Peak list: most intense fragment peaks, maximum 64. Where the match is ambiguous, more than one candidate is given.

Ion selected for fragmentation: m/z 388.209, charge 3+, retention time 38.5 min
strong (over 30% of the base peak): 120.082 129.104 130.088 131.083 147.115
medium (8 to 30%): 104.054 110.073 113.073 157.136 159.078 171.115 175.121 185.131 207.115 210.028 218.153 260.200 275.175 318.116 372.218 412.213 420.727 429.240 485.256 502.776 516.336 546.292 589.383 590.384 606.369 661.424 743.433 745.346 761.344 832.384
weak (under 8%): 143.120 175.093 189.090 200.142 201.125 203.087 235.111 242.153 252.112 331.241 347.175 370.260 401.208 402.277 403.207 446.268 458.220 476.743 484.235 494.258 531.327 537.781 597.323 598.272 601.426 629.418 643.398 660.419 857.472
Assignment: ASFNHGFAAIK (prob. 99%)
Elemental formula: C54H79N15O14; Calculated mass: 1161.5931 Da; Matched intensity: 67%; Cleavages seen: 10 of 10; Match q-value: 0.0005; Protein's organism: Leuconostoc gelidum; Precursor neutral mass: 1161.605 Da; Cleavage: one end was not made by the enzyme; Order taken from the database: none
Explained peaks: immonium H = 110.073; immonium F = 120.082; y_1-H2O = 129.104; y_1-NH3 = 130.088; a_2 = 131.083; y_1 = 147.115; int. AI-CO = 157.136; b_2 = 159.078; int. AI = 185.131; int. SF-CO = 207.115; int. SF = 235.111; int. NH = 252.112; y_2 = 260.200; y_5²⁺ = 275.175; y_3 = 331.241; int. GFAA = 347.175; y_7²⁺ = 372.218; y_4 = 402.277; y_8-NH3²⁺ = 420.727; y_8²⁺ = 429.240; y_9-NH3²⁺ = 494.258; y_9²⁺ = 502.776; y_10-NH3²⁺ = 537.781; y_10²⁺ = 546.292; y_6 = 606.369; y_7 = 743.433; b_7 = 761.344; b_8 = 832.384; y_8 = 857.472

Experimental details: Sample conditions: material: bacterial cells; medium: meat simulation medium; time: exponential growth phase. The protease here was trypsin. Which instrument and fragmentation? Q Exactive HF-X and HCD.